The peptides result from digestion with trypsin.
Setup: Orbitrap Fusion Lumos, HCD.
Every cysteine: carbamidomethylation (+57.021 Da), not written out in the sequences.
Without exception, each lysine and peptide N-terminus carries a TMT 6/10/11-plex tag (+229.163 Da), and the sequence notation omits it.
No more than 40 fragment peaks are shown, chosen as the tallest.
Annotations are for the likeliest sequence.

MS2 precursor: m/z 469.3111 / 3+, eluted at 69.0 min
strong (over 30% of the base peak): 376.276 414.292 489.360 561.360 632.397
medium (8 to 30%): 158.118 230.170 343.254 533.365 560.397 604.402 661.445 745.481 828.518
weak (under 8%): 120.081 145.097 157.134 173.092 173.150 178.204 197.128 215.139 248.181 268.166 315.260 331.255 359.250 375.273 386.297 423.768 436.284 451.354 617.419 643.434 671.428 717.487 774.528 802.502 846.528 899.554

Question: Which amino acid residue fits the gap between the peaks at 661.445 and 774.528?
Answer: Observed 113.083, residue mass 113.084, matched to leucine or isoleucine (L/I).

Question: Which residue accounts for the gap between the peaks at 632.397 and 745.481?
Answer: It works out to 113.084, which fits leucine or isoleucine (L/I) (residue mass 113.084).

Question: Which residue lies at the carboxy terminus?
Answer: Lysine [K].

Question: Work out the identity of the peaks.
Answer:
376.276  y1 +K
489.360  y2 +I
560.397  y3 +A
661.445  y4 +T
774.528  y5 +I
343.254  b1 +I
414.292  b2 +A
561.360  b3 +F
632.397  b4 +A
745.481  b5 +I
846.528  b6 +T
359.250  y1-NH3
643.434  y4-H2O
828.518  b6-H2O
899.554  b7-H2O
315.260  a1
386.297  a2
533.365  a3
604.402  a4
717.487  a5
145.097  int(TA-CO)
173.092  int(TA)
197.128  int(IT-H2O)
215.139  int(IT)
120.081  immonium F
230.170  tag ion

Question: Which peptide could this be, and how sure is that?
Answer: IAFAITAIK [99%]

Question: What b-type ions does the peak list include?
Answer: b1, b2, b3, b4, b5 and b6.

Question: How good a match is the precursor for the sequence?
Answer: Calculated m/z 469.3109 implies an error of +0.3 ppm.

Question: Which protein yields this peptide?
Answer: Small ribosomal subunit protein uS13 (Rps18, P62270), residues 26 to 34; number of other genes with the same peptide: 1.

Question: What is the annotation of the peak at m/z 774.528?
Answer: Ion y5 is the peak at m/z 774.528: the last 5 residues (ITAIK), charge 1+.